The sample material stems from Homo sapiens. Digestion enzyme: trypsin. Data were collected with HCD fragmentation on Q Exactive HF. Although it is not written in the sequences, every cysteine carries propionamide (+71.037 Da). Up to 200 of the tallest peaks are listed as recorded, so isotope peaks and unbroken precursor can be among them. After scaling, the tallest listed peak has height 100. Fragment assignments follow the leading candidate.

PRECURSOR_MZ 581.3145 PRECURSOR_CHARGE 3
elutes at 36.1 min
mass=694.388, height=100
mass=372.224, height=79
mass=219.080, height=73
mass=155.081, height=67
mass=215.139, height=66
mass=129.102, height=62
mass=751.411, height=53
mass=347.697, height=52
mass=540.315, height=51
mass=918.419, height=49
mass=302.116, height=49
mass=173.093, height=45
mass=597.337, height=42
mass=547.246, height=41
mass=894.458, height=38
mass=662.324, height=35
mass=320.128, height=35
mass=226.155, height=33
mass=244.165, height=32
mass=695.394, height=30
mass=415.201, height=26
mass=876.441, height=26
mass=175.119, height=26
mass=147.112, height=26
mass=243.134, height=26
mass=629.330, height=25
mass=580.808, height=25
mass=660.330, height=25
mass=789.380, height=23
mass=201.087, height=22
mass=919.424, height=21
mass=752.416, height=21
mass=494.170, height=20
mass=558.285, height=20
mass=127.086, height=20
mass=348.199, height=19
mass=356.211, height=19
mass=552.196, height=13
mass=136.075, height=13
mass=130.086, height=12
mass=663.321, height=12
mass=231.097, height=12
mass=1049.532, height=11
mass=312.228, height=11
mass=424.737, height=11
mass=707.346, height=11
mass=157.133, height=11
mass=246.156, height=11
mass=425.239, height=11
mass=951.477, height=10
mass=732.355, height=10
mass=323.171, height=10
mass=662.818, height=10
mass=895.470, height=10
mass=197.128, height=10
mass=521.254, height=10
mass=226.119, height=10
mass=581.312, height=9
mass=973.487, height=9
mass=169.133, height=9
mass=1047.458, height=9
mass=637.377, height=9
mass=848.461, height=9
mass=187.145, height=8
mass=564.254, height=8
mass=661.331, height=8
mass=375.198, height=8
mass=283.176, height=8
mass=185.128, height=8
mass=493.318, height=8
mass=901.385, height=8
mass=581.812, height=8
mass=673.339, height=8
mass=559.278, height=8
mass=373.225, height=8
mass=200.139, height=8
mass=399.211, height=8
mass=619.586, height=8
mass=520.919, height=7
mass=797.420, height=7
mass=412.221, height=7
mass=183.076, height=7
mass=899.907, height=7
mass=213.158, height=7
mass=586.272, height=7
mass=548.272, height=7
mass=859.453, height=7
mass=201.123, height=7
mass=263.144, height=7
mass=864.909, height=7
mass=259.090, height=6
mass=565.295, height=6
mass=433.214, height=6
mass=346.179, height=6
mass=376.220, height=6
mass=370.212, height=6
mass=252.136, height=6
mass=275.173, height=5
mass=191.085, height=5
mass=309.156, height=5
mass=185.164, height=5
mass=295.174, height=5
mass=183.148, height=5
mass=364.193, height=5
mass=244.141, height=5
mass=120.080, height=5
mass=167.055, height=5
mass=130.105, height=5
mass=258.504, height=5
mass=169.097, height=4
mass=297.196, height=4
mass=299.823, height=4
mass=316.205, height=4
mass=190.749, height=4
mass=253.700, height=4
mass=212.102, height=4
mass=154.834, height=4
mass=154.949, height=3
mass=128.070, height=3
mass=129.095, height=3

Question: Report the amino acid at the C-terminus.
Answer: Lysine, K.

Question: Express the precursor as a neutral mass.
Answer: 1740.922 Da [(m/z − 1.00728) × 3].

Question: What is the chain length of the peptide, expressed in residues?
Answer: Length: 20 residues.

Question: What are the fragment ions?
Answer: 147.11 -> y1 +K | 275.17 -> y3 +GA | 372.22 -> y4 +P | 540.32 -> y6 +PA | 597.34 -> y7 +G | 694.39 -> y8 +P | 347.70 -> y8²⁺ | 751.41 -> y9 +G | 848.46 -> y10 +P | 424.74 -> y10²⁺ | 1049.53 -> y13 +GSG | 201.09 -> b2 +EA | 894.46 -> b10 | 129.10 -> y1-H2O | 130.09 -> y1-NH3 | 200.14 -> y2-H2O | 201.12 -> y2-NH3 | 183.08 -> b2-H2O | 876.44 -> b10-H2O | 173.09 -> a2 | 581.31 -> precursor³⁺ | 212.10 -> GPG internal | 226.12 -> AGP internal | 252.14 -> PGP internal | 283.18 -> GPK internal | 309.16 -> GPGP internal | 323.17 -> PGPA internal | 412.22 -> PLGSG internal | 130.11 -> y1-H2O iso1 | 348.20 -> y8²⁺ iso1 | 373.23 -> y4 iso1 | 425.24 -> y10²⁺ iso1 | 695.39 -> y8 iso1 | 752.42 -> y9 iso1

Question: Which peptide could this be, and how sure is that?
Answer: EAGPKPLGSGPGPGPAPGAK [0.99]

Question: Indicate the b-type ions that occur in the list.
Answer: b2 and b10.

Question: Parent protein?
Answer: Protein bassoon (BSN, Q9UPA5), residues 394 to 413.

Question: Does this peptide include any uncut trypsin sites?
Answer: No missed sites.